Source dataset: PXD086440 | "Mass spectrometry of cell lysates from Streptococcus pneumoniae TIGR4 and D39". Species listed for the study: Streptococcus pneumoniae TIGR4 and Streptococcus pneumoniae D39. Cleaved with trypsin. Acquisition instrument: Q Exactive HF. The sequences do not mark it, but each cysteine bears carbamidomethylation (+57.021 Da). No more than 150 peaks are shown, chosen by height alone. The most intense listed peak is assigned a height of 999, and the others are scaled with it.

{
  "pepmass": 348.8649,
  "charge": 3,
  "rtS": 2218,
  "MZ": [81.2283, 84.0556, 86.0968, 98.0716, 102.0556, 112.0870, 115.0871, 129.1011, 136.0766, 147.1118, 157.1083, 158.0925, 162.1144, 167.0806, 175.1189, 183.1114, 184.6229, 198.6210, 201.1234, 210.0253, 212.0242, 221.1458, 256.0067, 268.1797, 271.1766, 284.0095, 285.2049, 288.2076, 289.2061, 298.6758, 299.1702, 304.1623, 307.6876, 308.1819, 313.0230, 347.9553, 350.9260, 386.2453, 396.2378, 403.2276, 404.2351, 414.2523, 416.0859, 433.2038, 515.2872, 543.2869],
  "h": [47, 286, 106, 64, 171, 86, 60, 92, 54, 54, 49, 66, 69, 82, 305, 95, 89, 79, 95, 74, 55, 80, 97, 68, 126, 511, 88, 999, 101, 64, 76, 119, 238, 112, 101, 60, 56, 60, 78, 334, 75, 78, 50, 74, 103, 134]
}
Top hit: RKEEVDLR
Confidence in the match: very strong
Alternative assignments: none found
PTMs: none | Monoisotopic mass: 1043.5724 Da | Precursor mass error: +0.5 ppm | Explained intensity: 49% | Cleavages seen: 6 of 7 | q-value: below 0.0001 | Species: Streptococcus pneumoniae | Observed mass: 1043.573 Da | Stretches of unproven order: R1-K2
Assignments: 288.2076 is y2; 403.2276 is y3; 175.1189 is y1; 102.0556 is E immonium; 543.2869 is b4; 271.1766 is y2-NH3; 86.0968 is L/I immonium; 285.2049 is b2; 112.0870 is R-NH3 immonium; 198.6210 is b3-H2O^2+; 396.2378 is b3-H2O; 414.2523 is b3; 404.2351 is y3 M+1; 268.1797 is b2-NH3; 158.0925 is y1-NH3; 386.2453 is a3; 157.1083 is y1-H2O